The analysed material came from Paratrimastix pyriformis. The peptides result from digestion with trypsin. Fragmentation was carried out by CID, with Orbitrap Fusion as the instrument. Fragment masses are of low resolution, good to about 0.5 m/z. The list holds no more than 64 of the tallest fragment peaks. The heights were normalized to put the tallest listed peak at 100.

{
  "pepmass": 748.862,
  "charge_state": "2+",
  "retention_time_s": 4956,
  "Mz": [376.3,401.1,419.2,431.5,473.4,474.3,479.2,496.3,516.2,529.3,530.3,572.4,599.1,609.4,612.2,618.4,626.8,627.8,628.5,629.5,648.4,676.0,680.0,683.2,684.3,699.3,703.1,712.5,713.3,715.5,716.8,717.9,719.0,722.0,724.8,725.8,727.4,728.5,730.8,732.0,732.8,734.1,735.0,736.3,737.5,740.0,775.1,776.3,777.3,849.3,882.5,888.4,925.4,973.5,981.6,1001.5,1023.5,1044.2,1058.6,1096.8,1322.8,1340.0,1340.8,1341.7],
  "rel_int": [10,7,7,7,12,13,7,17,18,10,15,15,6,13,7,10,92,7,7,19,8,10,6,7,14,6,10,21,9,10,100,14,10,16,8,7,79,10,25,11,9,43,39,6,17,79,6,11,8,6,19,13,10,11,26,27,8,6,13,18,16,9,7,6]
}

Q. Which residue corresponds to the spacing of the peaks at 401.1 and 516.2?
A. The match is aspartate (D): gap 115.1, residue mass 115.0.

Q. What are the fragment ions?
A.
mz,ion
496.3,y4
609.4,y5
882.5,y7
981.6,y8
626.8,y10²⁺
684.3,y11²⁺
401.1,b3
516.2,b4
888.4,b7
1001.5,b8
1058.6,b9
479.2,y4-NH3
973.5,a8
740.0,precursor-H2O²⁺

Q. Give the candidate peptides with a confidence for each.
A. [Acetyl]-SDRDVC[Carbamidomethyl]IIGYTR
How sure: 0.99
Close rivals: none close

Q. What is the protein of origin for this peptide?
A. acetyl-CoA C-acetyltransferase (PAPYR_10367, A0ABQ8U685), residues 2 to 13.

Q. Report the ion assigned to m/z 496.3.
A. m/z 496.3 is assigned as y4, that is, the last 4 residues (GYTR), charge 1+.

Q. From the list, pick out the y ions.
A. y4, y5, y7, y8, y10 and y11.

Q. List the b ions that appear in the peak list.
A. b3, b4, b7, b8 and b9.